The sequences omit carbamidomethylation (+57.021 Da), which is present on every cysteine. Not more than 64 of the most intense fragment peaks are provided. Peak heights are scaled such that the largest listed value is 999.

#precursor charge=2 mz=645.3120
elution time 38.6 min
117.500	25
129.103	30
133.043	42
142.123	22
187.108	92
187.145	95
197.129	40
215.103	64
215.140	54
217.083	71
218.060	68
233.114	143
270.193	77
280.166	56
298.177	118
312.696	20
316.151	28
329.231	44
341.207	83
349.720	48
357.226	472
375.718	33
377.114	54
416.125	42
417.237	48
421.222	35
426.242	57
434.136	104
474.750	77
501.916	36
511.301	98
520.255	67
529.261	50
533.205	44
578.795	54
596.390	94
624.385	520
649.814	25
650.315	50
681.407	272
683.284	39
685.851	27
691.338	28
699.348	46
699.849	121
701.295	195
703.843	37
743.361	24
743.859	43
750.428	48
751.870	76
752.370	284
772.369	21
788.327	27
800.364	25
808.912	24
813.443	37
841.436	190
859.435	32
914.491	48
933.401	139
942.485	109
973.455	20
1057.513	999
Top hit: RLSPGLGCTDVD, 99%
Modifications: only the fixed ones
Error: +1.0 ppm
Matched intensity: 68%
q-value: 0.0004
Source protein: Uromodulin (UMOD, P07911)
Location: 99-110
Protein's organism: Homo sapiens
Measured neutral mass: 1288.609 Da
Order taken from the database: R1-L2, P4-G5
Marked peaks:
Imm-C(cam): 133.04
y(2)-H2O: 215.10
int. TD: 217.08
int. GC: 218.06
y(2): 233.11
b(2): 270.19
int. LSP-H2O: 280.17
int. LSP: 298.18
b(6)++: 312.70
int. TDV: 316.15
a(3): 329.23
b(7)++: 341.21
b(3): 357.23
int. CTD: 377.11
b(8)++: 421.22
int. GCTD: 434.14
b(5): 511.30
b(10)-H2O++: 520.26
b(10)++: 529.26
b(11)++: 578.80
a(6): 596.39
b(6): 624.39
b(7): 681.41
a(8): 813.44
b(8): 841.44
a(9): 914.49
y(9): 933.40
b(9): 942.49
b(10): 1057.51

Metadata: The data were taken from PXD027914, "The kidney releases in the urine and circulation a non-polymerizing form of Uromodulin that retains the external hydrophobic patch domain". The specimen is from Homo sapiens. The sample: method: Orbitrap Fusion Lumos, chymotrypsin digest, EThcD. Digestion was done with chymotrypsin. Which fragmentation method? HCD.